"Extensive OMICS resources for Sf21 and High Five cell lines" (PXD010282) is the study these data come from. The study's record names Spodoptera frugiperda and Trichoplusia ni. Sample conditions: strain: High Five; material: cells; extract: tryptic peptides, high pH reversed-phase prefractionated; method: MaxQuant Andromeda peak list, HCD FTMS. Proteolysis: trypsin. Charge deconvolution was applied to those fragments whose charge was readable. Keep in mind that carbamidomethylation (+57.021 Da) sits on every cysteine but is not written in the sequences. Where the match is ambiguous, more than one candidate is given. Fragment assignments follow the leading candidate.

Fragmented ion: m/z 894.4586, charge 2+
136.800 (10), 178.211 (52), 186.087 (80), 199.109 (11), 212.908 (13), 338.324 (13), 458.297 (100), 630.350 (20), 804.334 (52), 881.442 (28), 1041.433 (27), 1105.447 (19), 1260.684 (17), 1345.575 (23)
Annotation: 186.087 [b2], 199.109 [int. PT], 458.297 [y4], 630.350 [y11 2+]
Match: ANVEDPTM(ox)TIEIPTIK
Probability: 60%
Also possible: none of these [40%]